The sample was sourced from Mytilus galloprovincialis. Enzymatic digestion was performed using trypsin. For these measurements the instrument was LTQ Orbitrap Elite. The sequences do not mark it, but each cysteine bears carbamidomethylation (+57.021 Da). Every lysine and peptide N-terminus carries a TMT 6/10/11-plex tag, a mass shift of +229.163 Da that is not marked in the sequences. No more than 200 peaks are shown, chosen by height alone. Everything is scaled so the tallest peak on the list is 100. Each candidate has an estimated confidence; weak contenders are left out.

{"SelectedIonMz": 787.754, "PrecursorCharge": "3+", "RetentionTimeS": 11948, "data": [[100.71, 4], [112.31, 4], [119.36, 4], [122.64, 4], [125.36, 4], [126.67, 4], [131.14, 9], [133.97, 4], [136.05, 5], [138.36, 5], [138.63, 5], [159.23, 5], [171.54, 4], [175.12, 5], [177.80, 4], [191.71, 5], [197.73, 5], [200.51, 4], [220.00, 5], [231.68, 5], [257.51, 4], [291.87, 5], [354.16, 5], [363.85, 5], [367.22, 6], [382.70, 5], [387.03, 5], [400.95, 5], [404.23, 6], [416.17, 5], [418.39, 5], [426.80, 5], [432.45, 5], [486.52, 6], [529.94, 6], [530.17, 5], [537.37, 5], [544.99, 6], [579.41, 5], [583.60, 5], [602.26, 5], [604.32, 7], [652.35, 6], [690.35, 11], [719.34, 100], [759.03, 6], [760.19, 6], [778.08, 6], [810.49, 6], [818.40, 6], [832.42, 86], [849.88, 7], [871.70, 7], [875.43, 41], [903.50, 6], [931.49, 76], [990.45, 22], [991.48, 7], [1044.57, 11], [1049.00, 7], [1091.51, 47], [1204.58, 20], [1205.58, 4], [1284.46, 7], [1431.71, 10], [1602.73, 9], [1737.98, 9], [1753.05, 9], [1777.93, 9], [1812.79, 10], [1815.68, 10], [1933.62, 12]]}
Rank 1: SSAEDIVILLTDGQSNLNSR (prob. 99%)
Modifications: only the fixed ones | Theoretical neutral mass: 2360.2386 Da | Share of listed intensity explained: 55% | Backbone bonds with an ion: 12 of 19 | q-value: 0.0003 | Species: Mytilus galloprovincialis | Measured neutral mass: 2360.240 Da | Order taken from the database: S1-S2, A3-E4, S15-S19
Assigned peaks:
m/z 175.12: y1
m/z 690.35: y6
m/z 818.40: y7
m/z 875.43: y8
m/z 990.45: y9
m/z 1091.51: y10
m/z 404.23: b2
m/z 604.32: b4
m/z 719.34: b5
m/z 832.42: b6
m/z 931.49: b7
m/z 1044.57: b8
m/z 903.50: a7
m/z 131.14: tag reporter